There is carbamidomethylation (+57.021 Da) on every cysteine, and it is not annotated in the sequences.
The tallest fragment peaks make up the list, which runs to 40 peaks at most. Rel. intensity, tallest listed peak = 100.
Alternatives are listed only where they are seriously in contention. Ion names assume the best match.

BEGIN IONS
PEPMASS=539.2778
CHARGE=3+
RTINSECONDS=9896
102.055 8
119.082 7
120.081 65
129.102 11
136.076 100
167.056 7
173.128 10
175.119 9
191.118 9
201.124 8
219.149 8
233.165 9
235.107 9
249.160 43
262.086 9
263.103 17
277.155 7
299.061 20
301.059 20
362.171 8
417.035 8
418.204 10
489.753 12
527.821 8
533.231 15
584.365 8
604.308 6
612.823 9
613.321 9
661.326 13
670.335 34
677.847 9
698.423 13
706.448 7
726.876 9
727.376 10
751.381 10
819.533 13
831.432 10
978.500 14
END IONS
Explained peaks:
- y1, 175.119
- y3, 418.204
- y4, 533.231
- y5, 661.326
- y7, 831.432
- y8, 978.500
- y8²⁺, 489.753
- y10²⁺, 612.823
- y11²⁺, 670.335
- y12²⁺, 726.876
- b2, 277.155
- y10-NH3²⁺, 604.308
- a2, 249.160
- int. DF-CO, 235.107
- int. DF, 263.103
- int. DFV, 362.171
- immonium E, 102.055
- immonium F, 120.081
- immonium Y, 136.076
- y10²⁺ M+1, 613.321
- y12²⁺ M+1, 727.376
Plausible peptides:
  YLDFVFAVKN(+0.98)ENR [95%]
Precursor error: +4.6 ppm
Explained intensity: 69%
Protein match: Lysosome-associated membrane glycoprotein 2 (LAMP2, P13473)
Residues: 281-293
Measured neutral mass: 1614.812 Da

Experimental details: Material from Homo sapiens was analysed. Sample details: material: prostate tissue (FFPE); method: Super-SILAC spike-in, Q Exactive; extract: whole cell protein extract, FASP, SAX fractionated. Proteolysis: trypsin. Fragmentation used: HCD.